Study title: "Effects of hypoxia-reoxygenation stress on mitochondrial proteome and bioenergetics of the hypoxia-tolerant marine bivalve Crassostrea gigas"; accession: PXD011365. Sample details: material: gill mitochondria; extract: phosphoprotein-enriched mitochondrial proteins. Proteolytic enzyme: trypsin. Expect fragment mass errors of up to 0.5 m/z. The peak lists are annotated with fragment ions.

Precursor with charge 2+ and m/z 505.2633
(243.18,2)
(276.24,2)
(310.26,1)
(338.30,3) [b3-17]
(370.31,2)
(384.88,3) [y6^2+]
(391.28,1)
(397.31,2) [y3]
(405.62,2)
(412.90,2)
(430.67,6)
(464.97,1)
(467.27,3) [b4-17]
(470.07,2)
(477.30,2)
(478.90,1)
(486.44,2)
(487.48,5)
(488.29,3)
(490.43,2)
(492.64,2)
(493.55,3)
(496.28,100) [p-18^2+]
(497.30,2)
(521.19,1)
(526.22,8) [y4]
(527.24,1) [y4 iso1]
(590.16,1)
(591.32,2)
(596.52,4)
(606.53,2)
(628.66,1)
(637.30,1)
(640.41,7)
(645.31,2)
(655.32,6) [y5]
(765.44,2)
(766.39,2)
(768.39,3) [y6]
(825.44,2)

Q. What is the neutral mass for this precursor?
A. In daltons, 1008.512, from (m/z − 1.00728) × 2.

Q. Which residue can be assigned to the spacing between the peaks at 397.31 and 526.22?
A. The distance between the peaks is 128.91, which fits the residue mass of glutamate (E), 129.04.

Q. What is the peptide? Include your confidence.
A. QLLEESYK - near certain